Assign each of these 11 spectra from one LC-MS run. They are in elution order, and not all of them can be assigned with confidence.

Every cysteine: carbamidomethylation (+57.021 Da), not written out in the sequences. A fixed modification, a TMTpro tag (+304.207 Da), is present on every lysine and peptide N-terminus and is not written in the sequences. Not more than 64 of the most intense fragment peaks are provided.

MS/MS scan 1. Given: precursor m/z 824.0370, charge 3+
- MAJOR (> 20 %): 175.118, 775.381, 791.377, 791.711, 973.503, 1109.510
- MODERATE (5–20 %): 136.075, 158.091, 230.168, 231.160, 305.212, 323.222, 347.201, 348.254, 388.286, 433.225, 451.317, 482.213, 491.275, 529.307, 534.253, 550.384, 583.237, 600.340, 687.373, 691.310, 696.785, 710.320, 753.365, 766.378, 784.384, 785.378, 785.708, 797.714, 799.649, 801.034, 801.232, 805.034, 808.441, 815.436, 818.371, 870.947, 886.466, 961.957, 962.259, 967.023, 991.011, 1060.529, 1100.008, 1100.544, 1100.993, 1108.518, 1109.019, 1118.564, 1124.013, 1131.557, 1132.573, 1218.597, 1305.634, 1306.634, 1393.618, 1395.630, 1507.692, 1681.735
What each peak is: 175.118 -> y1, 600.340 -> y6, 687.373 -> y7, 815.436 -> y8, 886.466 -> y9, 973.503 -> y10, 1060.529 -> y11, 1131.557 -> y12, 1218.597 -> y13, 1305.634 -> y14, 1507.692 -> y16, 231.160 -> b1^2, 791.377 -> b3, 482.213 -> b5^2, 583.237 -> b7^2, 158.091 -> y1-NH3, 347.201 -> b3-H3PO4^2, 433.225 -> b5-H3PO4^2, 534.253 -> b7-H3PO4^2, 696.785 -> b10-H2O^2, 818.371 -> parent-NH3^3, 136.075 -> Y immonium, 305.212 -> whole tag, 1306.634 -> y14 isotope
Top hit: RYS(+79.97)GDSDSSASSAQSGPLGTR
P(correct): 0.99
Mass error: -8.2 ppm
Backbone bonds with an ion: 13 of 20
Organism: Homo sapiens

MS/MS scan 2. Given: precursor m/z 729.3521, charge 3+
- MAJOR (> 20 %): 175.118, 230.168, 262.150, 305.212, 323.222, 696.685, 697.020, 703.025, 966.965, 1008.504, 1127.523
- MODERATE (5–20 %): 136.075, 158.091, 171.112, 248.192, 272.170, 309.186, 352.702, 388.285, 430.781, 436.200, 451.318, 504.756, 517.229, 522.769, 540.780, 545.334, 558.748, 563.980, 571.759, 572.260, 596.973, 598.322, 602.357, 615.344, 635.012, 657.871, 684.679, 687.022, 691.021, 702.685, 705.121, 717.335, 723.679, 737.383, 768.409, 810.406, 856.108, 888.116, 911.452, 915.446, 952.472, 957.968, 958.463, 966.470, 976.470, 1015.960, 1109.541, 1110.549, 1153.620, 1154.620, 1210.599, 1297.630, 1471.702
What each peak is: 175.118 -> y1, 810.406 -> y7, 911.452 -> y8, 1008.504 -> y9, 504.756 -> y9^2, 1109.541 -> y10, 1210.599 -> y11, 1297.630 -> y12, 1471.702 -> y14, 158.091 -> y1-NH3, 309.186 -> b3-H3PO4^2, 352.702 -> b4-H3PO4^2, 436.200 -> b5-H2O^2, 540.780 -> b8-H3PO4^2, 696.685 -> parent-H3PO4^3, 136.075 -> Y immonium, 305.212 -> whole tag, 697.020 -> parent-H3PO4^3 isotope, 1110.549 -> y10 isotope
Top hit: RSS(+79.97)SSSTTPTSANSLYR
P(correct): 0.70
Also possible: RS(+79.97)SSSSTTPTSANSLYR (confidence 0.20); RSSS(+79.97)SSTTPTSANSLYR (confidence 0.05)
The doubt is over which residue is modified.

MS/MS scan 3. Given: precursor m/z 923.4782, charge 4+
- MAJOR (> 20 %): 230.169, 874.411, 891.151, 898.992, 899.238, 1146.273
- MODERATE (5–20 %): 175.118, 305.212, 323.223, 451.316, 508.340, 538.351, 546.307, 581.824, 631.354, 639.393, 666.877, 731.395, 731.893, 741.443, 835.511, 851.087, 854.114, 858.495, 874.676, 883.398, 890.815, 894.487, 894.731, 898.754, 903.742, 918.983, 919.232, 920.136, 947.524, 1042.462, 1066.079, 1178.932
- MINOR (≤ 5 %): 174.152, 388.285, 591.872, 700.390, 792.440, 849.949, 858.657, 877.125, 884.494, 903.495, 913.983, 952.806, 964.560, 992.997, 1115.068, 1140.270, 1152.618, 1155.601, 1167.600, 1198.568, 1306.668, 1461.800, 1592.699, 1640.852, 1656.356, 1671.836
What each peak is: 451.316 -> y1, 538.351 -> y2, 639.393 -> y3, 835.511 -> y5, 964.560 -> y6, 792.440 -> b5, 913.983 -> b11^2, 854.114 -> b15^3, 952.806 -> b17^3, 947.524 -> y6-NH3, 1656.356 -> y21-H2O^2, 898.992 -> parent-H3PO4^4, 918.983 -> parent-H2O^4, 919.232 -> parent-NH3^4, 305.212 -> whole tag, 899.238 -> parent-H3PO4^4 isotope
Top hit: GSTIETEQKEDKGEDS(+79.97)EPVTSK
P(correct): 0.85
Also possible: something else (confidence 0.15)
Mass error: -5.3 ppm
Backbone bonds with an ion: 8 of 21
Organism: Homo sapiens

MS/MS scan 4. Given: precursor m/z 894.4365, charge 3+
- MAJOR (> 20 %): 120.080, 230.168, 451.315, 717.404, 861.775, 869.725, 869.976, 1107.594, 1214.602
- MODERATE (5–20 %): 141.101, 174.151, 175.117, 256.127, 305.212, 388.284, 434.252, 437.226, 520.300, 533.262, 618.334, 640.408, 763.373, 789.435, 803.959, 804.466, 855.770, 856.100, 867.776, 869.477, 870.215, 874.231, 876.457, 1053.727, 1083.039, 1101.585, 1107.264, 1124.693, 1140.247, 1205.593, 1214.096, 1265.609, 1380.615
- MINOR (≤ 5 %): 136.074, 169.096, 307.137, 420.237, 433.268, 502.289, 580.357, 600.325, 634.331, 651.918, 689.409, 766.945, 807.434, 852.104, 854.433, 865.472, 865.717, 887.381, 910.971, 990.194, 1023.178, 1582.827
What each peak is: 175.117 -> y1, 533.262 -> y5, 437.226 -> y8^2, 1380.615 -> y13, 420.237 -> b1, 634.331 -> b3, 763.373 -> b4, 876.457 -> b5, 854.433 -> y17-H3PO4^2, 910.971 -> y18-H3PO4^2, 861.775 -> parent-H3PO4^3, 305.212 -> whole tag
Top hit: DVDELPSLQPSVGS(+79.97)PSRPSSSR
P(correct): 0.75
Also possible: DVDELPSLQPS(+79.97)VGSPSRPSSSR (confidence 0.10); something else (confidence 0.15)
The doubt is over which residue is modified.
Organism: Homo sapiens

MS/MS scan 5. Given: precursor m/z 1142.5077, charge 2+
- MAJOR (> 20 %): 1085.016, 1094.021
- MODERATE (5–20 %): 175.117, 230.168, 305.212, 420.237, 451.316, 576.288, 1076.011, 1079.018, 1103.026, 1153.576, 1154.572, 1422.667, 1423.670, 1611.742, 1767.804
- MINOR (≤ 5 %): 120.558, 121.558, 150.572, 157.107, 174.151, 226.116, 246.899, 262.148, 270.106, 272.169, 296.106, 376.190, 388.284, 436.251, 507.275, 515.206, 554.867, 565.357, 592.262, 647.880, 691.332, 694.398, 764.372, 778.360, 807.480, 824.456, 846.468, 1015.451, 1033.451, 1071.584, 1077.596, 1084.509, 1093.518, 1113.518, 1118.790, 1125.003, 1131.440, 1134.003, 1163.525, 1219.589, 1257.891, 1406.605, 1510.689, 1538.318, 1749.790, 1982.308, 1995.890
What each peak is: 175.117 -> y1, 262.148 -> y2, 376.190 -> y3, 592.262 -> y5, 691.332 -> y6, 778.360 -> y7, 1153.576 -> y10, 1422.667 -> y13, 420.237 -> b1, 1131.440 -> b8, 157.107 -> y1-H2O, 576.288 -> b3-H2O, 764.372 -> b5-H3PO4, 1093.518 -> parent-H3PO4^2, 1134.003 -> parent-NH3^2, 305.212 -> whole tag, 1154.572 -> y10 isotope
Top hit: DSSTS(+79.97)PGDYVLSVSENSR
P(correct): 0.45
Also possible: DSS(+79.97)TSPGDYVLSVSENSR (confidence 0.40); DSST(+79.97)SPGDYVLSVSENSR (confidence 0.10)
The doubt is over which residue is modified.

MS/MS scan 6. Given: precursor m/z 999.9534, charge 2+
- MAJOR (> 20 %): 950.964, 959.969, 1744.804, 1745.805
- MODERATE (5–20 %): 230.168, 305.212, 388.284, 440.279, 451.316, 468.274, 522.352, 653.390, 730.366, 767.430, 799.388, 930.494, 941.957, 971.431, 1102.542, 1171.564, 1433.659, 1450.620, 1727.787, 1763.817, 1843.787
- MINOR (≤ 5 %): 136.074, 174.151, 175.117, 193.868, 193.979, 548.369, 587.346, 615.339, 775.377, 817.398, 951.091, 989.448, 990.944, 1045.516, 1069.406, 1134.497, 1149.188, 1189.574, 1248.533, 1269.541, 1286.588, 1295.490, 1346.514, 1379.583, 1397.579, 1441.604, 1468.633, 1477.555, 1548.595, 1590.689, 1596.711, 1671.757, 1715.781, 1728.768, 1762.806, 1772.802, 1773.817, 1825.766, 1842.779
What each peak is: 451.316 -> y1, 522.352 -> y2, 653.390 -> y3, 767.430 -> y4, 930.494 -> y5, 1045.516 -> y6, 1102.542 -> y7, 1269.541 -> y8, 468.274 -> b1, 615.339 -> b2, 730.366 -> b3, 1069.406 -> b6, 1346.514 -> b8, 1477.555 -> b9, 1548.595 -> b10, 1171.564 -> y8-H3PO4, 1286.588 -> y9-H3PO4, 1433.659 -> y10-H3PO4, 799.388 -> b4-H3PO4, 971.431 -> b6-H3PO4, 1134.497 -> b7-H3PO4, 1248.533 -> b8-H3PO4, 1379.583 -> b9-H3PO4, 1450.620 -> b10-H3PO4, 440.279 -> a1, 587.346 -> a2, 950.964 -> parent-H3PO4^2, 990.944 -> parent-H2O^2, 136.074 -> Y immonium, 305.212 -> whole tag
Top hit: YFDS(+79.97)GDYNMAK
P(correct): 0.99
Mass error: -8.4 ppm
Backbone bonds with an ion: 10 of 10

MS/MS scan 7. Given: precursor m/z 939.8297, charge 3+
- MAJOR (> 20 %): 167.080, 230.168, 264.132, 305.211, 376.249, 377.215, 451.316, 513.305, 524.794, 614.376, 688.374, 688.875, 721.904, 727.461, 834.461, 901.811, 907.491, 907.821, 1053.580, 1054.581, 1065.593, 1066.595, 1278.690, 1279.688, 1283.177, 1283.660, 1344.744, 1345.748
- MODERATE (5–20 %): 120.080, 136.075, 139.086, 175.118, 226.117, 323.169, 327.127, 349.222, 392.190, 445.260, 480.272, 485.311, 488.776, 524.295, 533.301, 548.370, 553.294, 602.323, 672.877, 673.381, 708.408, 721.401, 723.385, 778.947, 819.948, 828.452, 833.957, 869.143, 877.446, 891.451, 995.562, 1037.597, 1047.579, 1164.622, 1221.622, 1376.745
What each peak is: 451.316 -> y1, 614.376 -> y2, 727.461 -> y3, 1053.580 -> y6, 1278.690 -> y8, 688.374 -> y9^2, 1221.622 -> y19^2, 376.249 -> b1, 513.305 -> b2, 1164.622 -> y7-NH3, 828.452 -> y12-NH3^2, 445.260 -> b6-H3PO4^2, 488.776 -> b7-H3PO4^2, 1047.579 -> b8-H3PO4, 524.295 -> b8-H3PO4^2, 1344.744 -> b11-H3PO4, 672.877 -> b11-H3PO4^2, 721.401 -> b12-H3PO4^2, 833.957 -> b14-H3PO4^2, 485.311 -> a2, 323.169 -> PPQ internal, 327.127 -> PND internal, 136.075 -> Y immonium, 305.211 -> whole tag, 673.381 -> b11-H3PO4^2 isotope, 688.875 -> y9^2 isotope, 1054.581 -> y6 isotope, 1279.688 -> y8 isotope, 1345.748 -> b11-H3PO4 isotope
Top hit: AHPPVT(+79.97)SAPLSPPQPNDLYK
P(correct): 0.50
Also possible: AHPPVTSAPLS(+79.97)PPQPNDLYK (confidence 0.40); AHPPVTS(+79.97)APLSPPQPNDLYK (confidence 0.10)
The doubt is over which residue is modified.

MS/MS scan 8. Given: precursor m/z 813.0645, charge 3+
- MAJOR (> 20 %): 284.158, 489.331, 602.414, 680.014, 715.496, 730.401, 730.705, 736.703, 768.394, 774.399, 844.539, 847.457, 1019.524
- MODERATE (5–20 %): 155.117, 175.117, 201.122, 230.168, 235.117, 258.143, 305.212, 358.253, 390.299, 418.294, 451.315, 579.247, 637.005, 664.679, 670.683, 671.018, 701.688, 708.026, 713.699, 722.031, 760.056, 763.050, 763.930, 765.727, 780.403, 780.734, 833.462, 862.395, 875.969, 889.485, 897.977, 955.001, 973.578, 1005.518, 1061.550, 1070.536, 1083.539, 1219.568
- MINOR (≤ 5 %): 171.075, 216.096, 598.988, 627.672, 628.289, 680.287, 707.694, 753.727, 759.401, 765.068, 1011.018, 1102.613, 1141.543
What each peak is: 418.294 -> b1, 489.331 -> b2, 602.414 -> b3, 715.496 -> b4, 844.539 -> b5, 973.578 -> b6, 1102.613 -> b7, 730.401 -> b10^2, 847.457 -> b12^2, 897.977 -> b13^2, 955.001 -> b14^2, 1019.524 -> b15^2, 201.122 -> y2-H3PO4, 390.299 -> a1, 780.403 -> parent-H3PO4^3, 579.247 -> PHTNE internal, 305.212 -> whole tag, 780.734 -> parent-H3PO4^3 isotope
Top hit: IALLEEENSRPHTNETS(+79.97)L
P(correct): 0.85
Also possible: IALLEEENSRPHTNET(+79.97)SL (confidence 0.15)
The doubt is over which residue is modified.
Mass error: -5.8 ppm
Backbone bonds with an ion: 12 of 17

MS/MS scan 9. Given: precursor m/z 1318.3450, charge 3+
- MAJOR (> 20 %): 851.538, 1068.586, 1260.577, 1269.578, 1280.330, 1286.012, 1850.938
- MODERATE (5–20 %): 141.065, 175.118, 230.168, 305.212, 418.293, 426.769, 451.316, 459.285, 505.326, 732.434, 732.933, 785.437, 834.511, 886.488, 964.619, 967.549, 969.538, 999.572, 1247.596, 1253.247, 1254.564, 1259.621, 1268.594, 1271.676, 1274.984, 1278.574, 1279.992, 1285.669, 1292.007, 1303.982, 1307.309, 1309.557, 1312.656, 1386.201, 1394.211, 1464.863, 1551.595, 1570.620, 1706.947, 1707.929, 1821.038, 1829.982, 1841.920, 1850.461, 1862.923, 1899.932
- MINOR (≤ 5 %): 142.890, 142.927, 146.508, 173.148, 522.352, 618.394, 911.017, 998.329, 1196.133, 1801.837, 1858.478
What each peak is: 451.316 -> y1, 851.538 -> y4, 964.619 -> y5, 618.394 -> y8^2, 732.434 -> y10^2, 1706.947 -> y12, 1394.211 -> y22^2, 459.285 -> b2, 785.437 -> b5, 886.488 -> b6, 999.572 -> b7, 834.511 -> y4-NH3, 1068.586 -> b8-H3PO4, 1285.669 -> parent-H3PO4^3, 1312.656 -> parent-NH3^3, 305.212 -> whole tag, 732.933 -> y10^2 isotope
Top hit: PGPTQTLS(+79.97)PNGENNNDIIQDNNGTIIPFRK
P(correct): 0.90
Mass error: +3.9 ppm
Backbone bonds with an ion: 11 of 29
Organism: Homo sapiens

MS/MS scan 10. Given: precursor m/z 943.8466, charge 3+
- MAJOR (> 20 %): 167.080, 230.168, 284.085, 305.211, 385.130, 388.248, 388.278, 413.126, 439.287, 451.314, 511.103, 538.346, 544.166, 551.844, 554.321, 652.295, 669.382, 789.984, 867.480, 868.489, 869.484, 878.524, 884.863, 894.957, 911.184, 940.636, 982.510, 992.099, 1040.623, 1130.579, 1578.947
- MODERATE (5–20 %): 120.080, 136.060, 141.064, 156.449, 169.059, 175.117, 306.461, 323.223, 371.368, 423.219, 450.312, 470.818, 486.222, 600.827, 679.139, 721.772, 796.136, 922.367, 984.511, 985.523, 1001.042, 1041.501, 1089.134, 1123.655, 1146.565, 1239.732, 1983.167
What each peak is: 451.314 -> y1, 940.636 -> y3, 470.818 -> y3^2, 1578.947 -> y9, 789.984 -> y9^2, 1983.167 -> y13, 992.099 -> y13^2, 1040.623 -> y14^2, 486.222 -> b1, 1123.655 -> y16-H3PO4^2, 652.295 -> b3-H3PO4, 911.184 -> parent-H3PO4^3, 305.211 -> whole tag
Top hit: T(+79.97)PS(+79.97)PPPPIPEDIALGKK
P(correct): 0.90
Mass error: -4.7 ppm
Backbone bonds with an ion: 6 of 16
Organism: Homo sapiens

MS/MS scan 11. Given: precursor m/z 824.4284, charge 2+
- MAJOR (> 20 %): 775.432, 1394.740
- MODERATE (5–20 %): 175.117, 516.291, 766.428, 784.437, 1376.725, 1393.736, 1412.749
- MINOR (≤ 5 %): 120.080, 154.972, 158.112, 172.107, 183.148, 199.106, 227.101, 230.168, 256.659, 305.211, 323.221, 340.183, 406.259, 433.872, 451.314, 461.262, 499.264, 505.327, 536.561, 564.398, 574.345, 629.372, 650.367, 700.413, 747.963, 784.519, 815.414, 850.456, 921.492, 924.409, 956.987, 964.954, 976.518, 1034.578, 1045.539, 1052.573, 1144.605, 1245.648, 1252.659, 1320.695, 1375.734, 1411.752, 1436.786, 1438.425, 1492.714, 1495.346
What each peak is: 175.117 -> y1, 516.291 -> y4, 629.372 -> y5, 700.413 -> y6, 976.518 -> y8, 406.259 -> b1, 505.327 -> b2, 499.264 -> y4-NH3, 1045.539 -> y9-H3PO4, 1144.605 -> y10-H3PO4, 574.345 -> b3-H3PO4, 850.456 -> b5-H3PO4, 921.492 -> b6-H3PO4, 1034.578 -> b7-H3PO4, 775.432 -> parent-H3PO4^2, 815.414 -> parent-H2O^2, 120.080 -> F immonium, 305.211 -> whole tag
Top hit: TVS(+79.97)FEALPIMR
P(correct): 0.99
Mass error: -0.3 ppm
Backbone bonds with an ion: 7 of 10

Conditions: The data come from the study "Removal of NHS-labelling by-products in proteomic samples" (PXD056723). Species in the dataset: Homo sapiens and Bos taurus. Sample details: strain: Expi293; material: cell line tryptic peptides; treatment: pooled quench conditions; extract: phosphopeptide enriched (Zr IMAC); pooled channels: Tris, hydroxylamine, methylamine quench. Enzyme used for proteolysis: trypsin. Instrument: Orbitrap Ascend; fragmentation: HCD.